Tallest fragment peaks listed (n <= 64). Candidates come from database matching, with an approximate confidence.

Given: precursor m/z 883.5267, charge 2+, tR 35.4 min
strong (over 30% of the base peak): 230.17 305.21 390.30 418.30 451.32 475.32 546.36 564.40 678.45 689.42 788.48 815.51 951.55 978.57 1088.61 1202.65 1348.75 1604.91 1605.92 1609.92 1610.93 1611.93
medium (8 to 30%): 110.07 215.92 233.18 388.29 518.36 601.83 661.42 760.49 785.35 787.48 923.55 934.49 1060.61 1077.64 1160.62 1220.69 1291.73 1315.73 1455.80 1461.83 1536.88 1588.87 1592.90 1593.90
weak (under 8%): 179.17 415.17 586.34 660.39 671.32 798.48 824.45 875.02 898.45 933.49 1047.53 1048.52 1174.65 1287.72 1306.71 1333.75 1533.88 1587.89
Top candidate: (tmtpro)-IGAE(me)VYHNLK(tmtpro)
Confidence: 90%
Next best: n/a
Modifications: a TMTpro tag on the N-terminus, methylation on E4 and a TMTpro tag on K10
Molecular formula: C69[13C]14H134N16[15N]4O21
Precursor mass error: +0.3 ppm
Precursor neutral mass: 1765.039 Da
Labelled peaks: 110.07 = immonium H, 305.21 = cleaved tag, 390.30 = a1, 415.17 = int(YHN), 418.30 = b1, 451.32 = y1, 475.32 = b2, 518.36 = a3, 546.36 = b3, 564.40 = y2, 601.83 = b8^2, 661.42 = y3-NH3, 678.45 = y3, 689.42 = b4, 760.49 = a5, 788.48 = b5, 798.48 = y4-NH3, 815.51 = y4, 875.02 = precursor-NH3^2, 923.55 = a6, 951.55 = b6, 978.57 = y5, 1060.61 = y6-NH3, 1077.64 = y6, 1088.61 = b7, 1202.65 = b8, 1220.69 = y7, 1291.73 = y8, 1315.73 = b9, 1348.75 = y9

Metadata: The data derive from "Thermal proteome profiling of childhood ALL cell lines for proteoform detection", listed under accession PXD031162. Sampled organism(s): Homo sapiens. Sample details: material: cells; health: childhood B cell precursor acute lymphoblastic leukemia; extract: soluble protein after heat treatment; fraction: 56. Cleavage enzyme: trypsin. Instrument = Q Exactive HF; fragmentation = HCD.